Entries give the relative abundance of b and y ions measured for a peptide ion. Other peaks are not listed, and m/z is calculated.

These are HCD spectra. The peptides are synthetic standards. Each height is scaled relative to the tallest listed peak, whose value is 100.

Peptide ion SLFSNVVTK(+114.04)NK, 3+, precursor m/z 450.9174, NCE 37
147.113 5 y1+
201.123 36 b2+
261.156 47 y2+
348.192 10 b3+
435.224 6 b4+
503.294 29 y3+
549.267 4 b5+
604.341 100 y4+
648.335 8 b6+
703.410 46 y5+
802.478 7 y6+
916.521 5 y7+
1003.553 5 y8+

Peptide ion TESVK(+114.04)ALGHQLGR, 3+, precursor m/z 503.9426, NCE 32
175.119 9 y1+
231.098 56 b2+
232.140 17 y2+
305.675 13 y5++
318.130 11 b3+
334.185 13 y6++
345.224 21 y3+
390.727 10 y7++
426.246 26 y8++
473.283 37 y4+
547.315 86 y9++
596.849 23 y10++
610.342 25 y5+
640.365 100 y11++
667.363 75 y6+
668.354 22 b12++
704.886 12 y12++
730.373 1 b6+
780.448 47 y7+
851.485 67 y8+
1093.623 15 y9+

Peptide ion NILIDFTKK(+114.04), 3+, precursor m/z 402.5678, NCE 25
228.134 25 b2+
261.156 5 y1+
319.187 2 y4++
341.218 6 b3+
376.701 4 y5++
389.251 8 y2+
433.243 8 y6++
489.785 4 y7++
490.298 15 y3+
546.327 3 y8++
637.367 23 y4+
752.394 100 y5+
865.478 17 y6+

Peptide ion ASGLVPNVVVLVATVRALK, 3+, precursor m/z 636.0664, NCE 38
147.113 14 y1+
159.076 17 b2+
216.098 22 b3+
260.197 2 y2+
329.182 40 b4+
428.250 9 b5+
487.335 9 y4+
535.358 2 y10++
584.892 2 y11++
586.404 6 y5+
687.451 29 y6+
691.448 2 y13++
739.974 28 y14++
758.488 75 y7+
789.509 6 y15++
857.557 77 y8+
970.641 91 y9+
1069.709 100 y10+
1168.778 55 y11+
1267.846 14 y12+
1381.889 6 y13+
1478.942 6 y14+

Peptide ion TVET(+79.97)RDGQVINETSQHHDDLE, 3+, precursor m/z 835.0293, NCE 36
148.060 20 y1+
201.123 46 b2+
261.145 10 y2+
334.144 5 b5++
420.168 4 b7++
484.198 29 b8++
490.707 3 y8++
533.732 5 b9++
590.274 4 b10++
628.257 59 y5+
667.281 5 b5+
711.817 3 b12++
719.316 5 y12++
765.316 46 y6+
782.308 6 b6+
839.329 18 b7+
893.375 5 y7+
967.388 100 b8+
980.407 26 y8+
1006.945 5 b17++
1066.456 64 b9+
1081.454 28 y9+
1178.514 8 b20++
1179.541 9 b10+
1210.497 14 y10+
1324.540 41 y11+
1437.624 14 y12+

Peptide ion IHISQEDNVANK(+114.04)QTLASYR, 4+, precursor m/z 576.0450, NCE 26
175.119 4 y1+
248.629 3 y4++
251.150 14 b2+
305.171 4 y5++
338.182 6 y2+
354.687 4 b6++
364.234 12 b3+
412.201 8 b7++
425.214 31 y3+
451.266 4 b4+
469.222 17 b8++
488.579 2 b12+++
496.251 100 y4+
518.757 19 b9++
540.793 10 y8++
554.275 2 b10++
564.948 5 b14+++
579.325 14 b5+
597.815 14 y9++
609.336 40 y5+
633.333 59 y10++
682.868 11 y11++
708.367 11 b6+
710.383 33 y6+
732.365 8 b12++
739.889 8 y12++
796.395 6 b13++
797.403 5 y13++
823.394 16 b7+
846.919 12 b14++
861.924 2 y14++
937.437 41 b8+
1036.506 7 b9+
1080.580 2 y8+
1107.543 4 b10+
1221.586 3 b11+
1265.660 1 y10+

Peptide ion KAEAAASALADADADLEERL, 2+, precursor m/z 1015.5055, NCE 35
132.102 6 y1+
200.139 25 b2+
288.203 30 y2+
329.182 31 b3+
400.219 38 b4+
417.246 46 y3+
471.256 34 b5+
542.293 28 b6+
546.288 22 y4+
629.325 22 b7+
659.372 100 y5+
700.362 24 b8+
774.399 7 y6+
813.446 15 b9+
845.436 83 y7+
960.463 10 y8+
999.511 6 b11+
1031.500 58 y9+
1146.527 29 y10+
1217.564 62 y11+
1330.649 42 y12+
1401.686 18 y13+
1488.718 21 y14+
1559.755 6 y15+

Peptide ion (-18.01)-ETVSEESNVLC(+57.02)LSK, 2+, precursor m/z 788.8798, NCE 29
147.113 44 y1+
234.145 58 y2+
312.155 12 b3+
347.229 33 y3+
399.187 30 b4+
507.260 87 y4+
620.344 81 y5+
657.273 18 b6+
719.412 27 y6+
833.455 39 y7+
920.487 97 y8+
957.416 52 b9+
1049.530 100 y9+
1178.572 35 y10+
1265.604 21 y11+

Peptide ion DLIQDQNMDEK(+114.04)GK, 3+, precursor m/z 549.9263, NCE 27
147.113 14 y1+
204.134 26 y2+
229.118 91 b2+
342.202 22 b3+
411.195 10 y6++
446.272 28 y3+
468.216 9 y7++
532.245 5 y8++
575.315 34 y4+
585.288 10 b5+
589.759 17 y9++
653.788 56 y10++
690.342 94 y5+
710.330 100 y11++
713.346 9 b6+
821.382 39 y6+
827.389 11 b7+
935.425 35 y7+
1063.484 11 y8+
1178.511 48 y9+